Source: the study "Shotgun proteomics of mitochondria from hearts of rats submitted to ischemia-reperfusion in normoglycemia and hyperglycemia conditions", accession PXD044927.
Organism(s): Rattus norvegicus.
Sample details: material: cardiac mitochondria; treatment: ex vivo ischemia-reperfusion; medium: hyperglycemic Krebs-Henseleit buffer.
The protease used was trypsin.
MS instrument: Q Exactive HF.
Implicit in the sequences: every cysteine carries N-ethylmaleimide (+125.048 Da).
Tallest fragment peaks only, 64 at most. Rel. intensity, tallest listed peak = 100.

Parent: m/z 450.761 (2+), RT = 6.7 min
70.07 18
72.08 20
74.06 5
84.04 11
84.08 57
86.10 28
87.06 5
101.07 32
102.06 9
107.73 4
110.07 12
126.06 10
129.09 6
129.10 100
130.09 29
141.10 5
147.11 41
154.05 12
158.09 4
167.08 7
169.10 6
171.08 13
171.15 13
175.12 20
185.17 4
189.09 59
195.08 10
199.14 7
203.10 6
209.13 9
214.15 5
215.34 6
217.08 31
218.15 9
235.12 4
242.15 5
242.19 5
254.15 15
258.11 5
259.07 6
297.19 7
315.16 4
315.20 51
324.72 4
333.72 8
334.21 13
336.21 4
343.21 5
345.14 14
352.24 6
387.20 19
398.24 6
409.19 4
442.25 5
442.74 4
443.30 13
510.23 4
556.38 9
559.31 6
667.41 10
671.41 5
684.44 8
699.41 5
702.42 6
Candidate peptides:
#1 SEQLKPAK 99%
PTMs: none; Cleavages seen: 6 of 7; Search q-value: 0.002; Protein match: Electron transfer flavoprotein-ubiquinone oxidoreductase, mitochondrial (Etfdh, Q6UPE1); Residues: 492-499; Organism: Rattus norvegicus; Precursor neutral mass: 899.507 Da; Stretches of unproven order: S1-E2
Marked peaks: 147.11 [y1] | 218.15 [y2] | 315.20 [y3] | 443.30 [y4] | 556.38 [y5] | 684.44 [y6] | 217.08 [b2] | 345.14 [b3] | 129.10 [y1-H2O] | 130.09 [y1-NH3] | 297.19 [y3-H2O] | 667.41 [y6-NH3] | 334.21 [y6-NH3++] | 398.24 [y7-H2O++] | 189.09 [a2] | 442.25 [prec-NH3++] | 70.07 [P immonium] | 84.04 [E-H2O immonium] | 84.08 [K-NH3 immonium] | 86.10 [L/I immonium] | 101.07 [Q immonium] | 102.06 [E immonium]